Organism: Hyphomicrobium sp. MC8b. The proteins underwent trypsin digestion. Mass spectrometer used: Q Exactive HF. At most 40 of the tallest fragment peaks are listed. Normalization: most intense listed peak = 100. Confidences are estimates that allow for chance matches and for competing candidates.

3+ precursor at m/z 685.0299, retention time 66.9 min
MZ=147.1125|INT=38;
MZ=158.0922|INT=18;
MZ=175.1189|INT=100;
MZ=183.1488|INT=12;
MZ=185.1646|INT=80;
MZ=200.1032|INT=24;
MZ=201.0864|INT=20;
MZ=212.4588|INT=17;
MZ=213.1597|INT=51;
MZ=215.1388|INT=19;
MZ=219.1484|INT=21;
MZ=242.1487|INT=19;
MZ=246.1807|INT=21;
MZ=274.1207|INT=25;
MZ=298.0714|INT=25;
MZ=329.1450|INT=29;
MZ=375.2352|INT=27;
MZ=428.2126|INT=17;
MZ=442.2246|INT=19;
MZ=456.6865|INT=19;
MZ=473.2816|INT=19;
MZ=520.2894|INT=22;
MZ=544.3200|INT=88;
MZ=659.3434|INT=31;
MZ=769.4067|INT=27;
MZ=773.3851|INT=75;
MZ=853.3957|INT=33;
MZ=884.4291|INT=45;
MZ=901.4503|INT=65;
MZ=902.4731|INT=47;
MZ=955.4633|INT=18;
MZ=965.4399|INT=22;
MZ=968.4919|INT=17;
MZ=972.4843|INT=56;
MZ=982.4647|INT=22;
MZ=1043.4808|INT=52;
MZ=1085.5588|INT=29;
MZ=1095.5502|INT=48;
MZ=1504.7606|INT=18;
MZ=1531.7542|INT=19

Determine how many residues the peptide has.
19 residues long.

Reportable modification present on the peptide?
Nope.

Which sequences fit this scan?
LVAEQLDAQLAQNDANLAR
Estimated confidence: 99%
Runners-up: nothing close

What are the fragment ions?
158.0922: y1-NH3+
175.1189: y1+
185.1646: a2+
200.1032: internal AQ
201.0864: internal AE
213.1597: b2+
242.1487: internal QL
329.1450: internal AEQ
428.2126: internal VAEQ
442.2246: y8-H2O++
473.2816: y4+
544.3200: y5+
659.3434: y6+
769.4067: b7+
773.3851: y7+
884.4291: y8-NH3+
901.4503: y8+
955.4633: y9-NH3+
968.4919: b9+
972.4843: y9+
1085.5588: y10+

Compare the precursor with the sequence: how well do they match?
Compared with the calculated m/z (685.0273), the error amounts to +3.8 ppm.

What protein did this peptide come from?
RND family efflux transporter, MFP subunit (SAMN04488557_2891, A0A1I7NQG0, Hyphomicrobium facile), residues 105 to 123.

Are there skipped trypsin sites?
It has none.